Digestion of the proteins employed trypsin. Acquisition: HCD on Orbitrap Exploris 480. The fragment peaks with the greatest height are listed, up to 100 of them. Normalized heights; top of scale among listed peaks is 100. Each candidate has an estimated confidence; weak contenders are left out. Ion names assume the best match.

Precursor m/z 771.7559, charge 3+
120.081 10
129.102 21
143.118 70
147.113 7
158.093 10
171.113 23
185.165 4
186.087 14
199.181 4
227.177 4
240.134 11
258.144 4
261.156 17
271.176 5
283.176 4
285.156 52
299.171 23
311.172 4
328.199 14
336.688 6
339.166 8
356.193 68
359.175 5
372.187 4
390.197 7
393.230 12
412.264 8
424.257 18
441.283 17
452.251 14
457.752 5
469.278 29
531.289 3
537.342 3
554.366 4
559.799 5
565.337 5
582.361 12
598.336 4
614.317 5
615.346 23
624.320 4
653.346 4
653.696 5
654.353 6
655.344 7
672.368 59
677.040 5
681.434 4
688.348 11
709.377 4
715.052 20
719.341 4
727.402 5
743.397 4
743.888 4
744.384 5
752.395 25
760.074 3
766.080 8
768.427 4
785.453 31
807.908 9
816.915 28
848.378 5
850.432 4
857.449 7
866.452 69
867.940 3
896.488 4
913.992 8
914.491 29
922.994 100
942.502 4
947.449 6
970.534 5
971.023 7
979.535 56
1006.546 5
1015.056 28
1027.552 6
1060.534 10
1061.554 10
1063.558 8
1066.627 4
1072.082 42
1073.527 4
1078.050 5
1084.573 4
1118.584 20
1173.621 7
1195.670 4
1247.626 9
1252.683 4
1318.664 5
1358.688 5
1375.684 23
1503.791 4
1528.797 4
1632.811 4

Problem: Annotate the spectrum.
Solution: 147.113 y1+, 261.156 y2+, 390.197 y3+, 615.346 y5+, 672.368 y6+, 336.688 y6++, 785.453 y7+, 393.230 y7++, 914.491 y8+, 457.752 y8++, 1061.554 y9+, 531.289 y9++, 1118.584 y10+, 559.799 y10++, 1247.626 y11+, 624.320 y11++, 1318.664 y12+, 1375.684 y13+, 688.348 y13++, 1503.791 y14+, 752.395 y14++, 1632.811 y15+, 816.915 y15++, 866.452 y16++, 922.994 y17++, 979.535 y18++, 1015.056 y19++, 677.040 y19+++, 1072.082 y20++, 715.052 y20+++, 171.113 b2+, 285.156 b3+, 356.193 b4+, 469.278 b5+, 582.361 b6+, 681.434 b7+, 1066.627 b11+, 1195.670 b12+, 598.336 b12++, 1252.683 b13+, 1528.797 b15+, 129.102 y1-H2O+, 372.187 y3-H2O+, 299.171 y5-H2O++, 654.353 y6-H2O+, 655.344 y6-NH3+, 768.427 y7-NH3+, 896.488 y8-H2O+, 743.888 y14-NH3++, 807.908 y15-H2O++, 857.449 y16-H2O++, 913.992 y17-H2O++, 970.534 y18-H2O++, 971.023 y18-NH3++, 1006.546 y19-NH3++, 1063.558 y20-NH3++, 339.166 b4-NH3+, 452.251 b5-NH3+, 565.337 b6-NH3+, 143.118 a2+, 328.199 a4+, 441.283 a5+, 554.366 a6+, 766.080 prec-NH3+++, 158.093 int NA-CO, 186.087 int NA, 199.181 int LI-CO, 227.177 int LI, 240.134 int EK-H2O, 258.144 int EK, 283.176 int GPK, 120.081 imm(F), 744.384 y14-NH3++ 13C

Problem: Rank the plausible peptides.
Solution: GINALIVEKGAEGFEIGPKENK
Confidence: 99%
Alternative assignments: n/a